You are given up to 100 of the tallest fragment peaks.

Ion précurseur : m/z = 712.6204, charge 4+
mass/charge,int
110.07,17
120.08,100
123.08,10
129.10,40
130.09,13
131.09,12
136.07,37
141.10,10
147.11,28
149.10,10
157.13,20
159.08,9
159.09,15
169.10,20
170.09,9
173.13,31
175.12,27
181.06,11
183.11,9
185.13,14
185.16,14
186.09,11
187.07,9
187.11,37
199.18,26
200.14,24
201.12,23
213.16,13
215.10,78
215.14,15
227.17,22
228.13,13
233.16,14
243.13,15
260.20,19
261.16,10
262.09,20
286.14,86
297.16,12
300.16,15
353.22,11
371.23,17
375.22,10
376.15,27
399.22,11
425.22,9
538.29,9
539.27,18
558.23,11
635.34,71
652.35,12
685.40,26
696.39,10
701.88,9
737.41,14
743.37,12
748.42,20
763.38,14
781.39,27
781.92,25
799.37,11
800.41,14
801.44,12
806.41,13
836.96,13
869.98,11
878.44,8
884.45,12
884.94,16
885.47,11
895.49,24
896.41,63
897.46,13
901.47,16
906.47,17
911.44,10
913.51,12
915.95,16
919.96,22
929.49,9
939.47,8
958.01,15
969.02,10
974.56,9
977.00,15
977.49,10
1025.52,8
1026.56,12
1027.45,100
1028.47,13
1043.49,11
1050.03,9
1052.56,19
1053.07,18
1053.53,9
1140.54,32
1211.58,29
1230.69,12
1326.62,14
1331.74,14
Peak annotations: y(1) +K (147.11); y(2) +L (260.20); y(3) +D (375.22); y(4) +Y (538.29); y(5) +P (635.34); y(6) +L (748.42); y(7) +F (895.49); y(18)²⁺ (1052.56); b(2) +NM(+15.99) (262.09); b(9) (911.44); b(14)²⁺ (763.38); b(16)²⁺ +LE (884.45); b(17)²⁺ +A (919.96); b(19)²⁺ +LF (1050.03); y(1)-H2O (129.10); y(1)-NH3 (130.09); b(4)-H2O²⁺ (215.10); int PAQ (297.16); int PYD (376.15); immonium F (120.08); immonium Y (136.07)
Match: NM(+15.99)GKPAQPALSREELEALFLPYDLK with an M+1 precursor
Estimated confidence: 0.30

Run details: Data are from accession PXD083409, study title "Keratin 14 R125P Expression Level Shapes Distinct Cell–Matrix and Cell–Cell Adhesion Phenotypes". The biological material was derived from Homo sapiens. Experimental condition: material: integrin adhesion complexes from keratinocytes; time: 72 h culture; extract: DTBP-crosslinked integrin adhesion complex isolation, in-gel trypsin digestion. Protease for the digest: trypsin. Note that the instrument was Q Exactive HF.